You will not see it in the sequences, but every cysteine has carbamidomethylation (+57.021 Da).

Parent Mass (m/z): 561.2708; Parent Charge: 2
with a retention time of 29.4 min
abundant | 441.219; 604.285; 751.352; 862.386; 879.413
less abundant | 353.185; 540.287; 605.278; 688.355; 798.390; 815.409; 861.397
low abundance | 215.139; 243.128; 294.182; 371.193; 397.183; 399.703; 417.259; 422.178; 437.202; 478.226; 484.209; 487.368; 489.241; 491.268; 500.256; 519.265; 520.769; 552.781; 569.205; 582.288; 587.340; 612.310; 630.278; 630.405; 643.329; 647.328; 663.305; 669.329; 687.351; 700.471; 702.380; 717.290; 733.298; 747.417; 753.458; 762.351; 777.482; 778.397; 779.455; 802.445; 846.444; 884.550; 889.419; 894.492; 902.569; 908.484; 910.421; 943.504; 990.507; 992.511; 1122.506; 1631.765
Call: ELQFYM(ox)FK
ID confidence: secure
Molecular formula: C54H76N10O14S
Monoisotopic mass: 1120.5263 Da
Precursor mass error: +0.6 ppm
Cleavages seen: 5 of 7
From protein: D-threonine aldolase (AM587_10010820, W2G5I8)
Protein positions: 139-146
Precursor neutral mass: 1120.527 Da
Annotated peaks: 294.182 y2 | 441.219 y3 | 604.285 y4 | 751.352 y5 | 879.413 y6 | 371.193 b3 | 540.287 y4-CH4SO | 687.351 y5-CH4SO | 815.409 y6-CH4SO | 862.386 y6-NH3 | 353.185 b3-H2O | 500.256 b4-H2O | 215.139 a2

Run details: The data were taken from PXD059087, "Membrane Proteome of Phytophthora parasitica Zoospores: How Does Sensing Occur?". Material from Phytophthora nicotianae was analysed. The sample: material: zoospore flagella membrane fraction; time: zoospore stage; medium: V8 liquid medium, then 2% water agar for 7 days, zoospores released in water; extract: membrane-enriched (Mem-PER), SDS-PAGE gel band in-gel tryptic digest. Proteolytic enzyme: trypsin. Spectra from timsTOF Pro.